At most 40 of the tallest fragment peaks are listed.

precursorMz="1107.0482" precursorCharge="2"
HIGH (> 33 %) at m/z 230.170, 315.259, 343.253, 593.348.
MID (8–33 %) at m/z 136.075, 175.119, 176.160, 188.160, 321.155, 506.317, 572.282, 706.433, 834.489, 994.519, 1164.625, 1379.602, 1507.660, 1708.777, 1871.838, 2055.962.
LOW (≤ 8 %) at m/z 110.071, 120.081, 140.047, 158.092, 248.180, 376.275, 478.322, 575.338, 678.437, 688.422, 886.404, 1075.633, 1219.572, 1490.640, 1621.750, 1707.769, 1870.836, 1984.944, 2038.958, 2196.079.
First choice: (tmt)-IYSIQC(cam)LGYGGAESFYR [confident, 99%]
Modifications: a TMT 6/10/11-plex tag on the N-terminus and carbamidomethylation on C6
Monoisotopic mass: 2212.0826 Da
Mass error: -0.3 ppm
Explained intensity: 77%
Bonds covered: 10 of 16
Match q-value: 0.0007
Species: Nematostella vectensis
What each peak is: 175.119 is y1 | 572.282 is y4 | 886.404 is y8 | 1219.572 is y11 | 1379.602 is y12 | 1507.660 is y13 | 1707.769 is y15 | 1870.836 is y16 | 343.253 is b1 | 506.317 is b2 | 593.348 is b3 | 706.433 is b4 | 834.489 is b5 | 994.519 is b6 | 1164.625 is b8 | 2038.958 is b16 | 158.092 is y1-NH3 | 321.155 is y2-NH3 | 1490.640 is y13-NH3 | 575.338 is b3-H2O | 688.422 is b4-H2O | 315.259 is a1 | 478.322 is a2 | 678.437 is a4 | 120.081 is immonium F | 136.075 is immonium Y | 230.170 is tag ion

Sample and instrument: The sample was sourced from Nematostella vectensis. Protease: trypsin. MS used: Q Exactive.